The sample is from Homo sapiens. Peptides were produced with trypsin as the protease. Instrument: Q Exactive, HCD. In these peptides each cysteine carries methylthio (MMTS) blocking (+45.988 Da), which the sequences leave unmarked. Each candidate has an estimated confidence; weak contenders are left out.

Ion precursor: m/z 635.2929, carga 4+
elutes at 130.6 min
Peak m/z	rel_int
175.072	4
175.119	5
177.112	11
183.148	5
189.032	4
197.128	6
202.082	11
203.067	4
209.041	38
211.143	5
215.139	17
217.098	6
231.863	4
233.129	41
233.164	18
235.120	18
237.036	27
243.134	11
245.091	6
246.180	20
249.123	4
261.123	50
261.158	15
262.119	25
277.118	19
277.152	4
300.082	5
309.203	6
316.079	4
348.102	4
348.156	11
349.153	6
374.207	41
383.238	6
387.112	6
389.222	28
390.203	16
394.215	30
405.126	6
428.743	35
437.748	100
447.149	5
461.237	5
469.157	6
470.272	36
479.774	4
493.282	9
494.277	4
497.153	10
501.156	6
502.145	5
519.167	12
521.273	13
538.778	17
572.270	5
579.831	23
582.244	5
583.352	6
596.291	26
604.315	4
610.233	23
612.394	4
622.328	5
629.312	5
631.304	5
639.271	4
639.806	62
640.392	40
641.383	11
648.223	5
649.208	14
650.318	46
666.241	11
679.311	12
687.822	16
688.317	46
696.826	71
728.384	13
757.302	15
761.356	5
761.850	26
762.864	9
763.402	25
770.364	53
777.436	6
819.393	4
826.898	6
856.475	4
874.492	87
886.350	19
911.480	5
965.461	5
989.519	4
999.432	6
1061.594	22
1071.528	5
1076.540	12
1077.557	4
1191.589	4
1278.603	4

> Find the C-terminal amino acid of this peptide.
The residue is lysine (K).

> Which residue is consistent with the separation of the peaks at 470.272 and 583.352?
For a gap of 113.080, the match is leucine or isoleucine (L/I), with residue mass 113.084.

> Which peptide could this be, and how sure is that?
CSPYLFEIFNSDSDPHGISHVK - 0.99

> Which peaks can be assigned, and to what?
y8^2 437.748; y8 874.492; y13^2 696.826; y12^2 639.806; y14^2 770.364; int. PY 261.123; y13-17^2 688.317; int. PYLFE 650.318; int. PYL 374.207; int. PY-28 233.129; a2 209.041; y4 470.272; y8-18^2 428.743; y7^2 389.222; b2 237.036; y14-17^2 761.850; y11^2 596.291; int. PYLFEI 763.402; int. FN 262.119; b5 610.233; y2 246.180; int. FE 277.118; b7 886.350; int. PH 235.120; int. LF-28 233.164; int. EI-28 215.139; y10^2 538.778; y13-18^2 687.822; int. LFE 390.203; b6 757.302; int. LF 261.158; int. PYLF 521.273; y10 1076.540; int. SPY 348.156; int. NS 202.082; int. EI 243.134; b4 497.153; int. SDSD 405.126; int. FNS 349.153; a4 469.157; b8 999.432; y5 583.352; y15^2 826.898; y7 777.436; y3 383.238; y12-17^2 631.304; y14-18^2 761.356; int. SPYL 461.237; int. PHGISH 629.312; a5 582.244; y9 989.519; y11 1191.589; y8-18 856.475; int. YL 277.152; b3-18 316.079; int. SD-28 175.072; y12 1278.603; int. SD 203.067; int. FE-28 249.123

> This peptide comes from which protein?
Influenza virus NS1A-binding protein (IVNS1ABP, Q9Y6Y0), residues 53 to 74.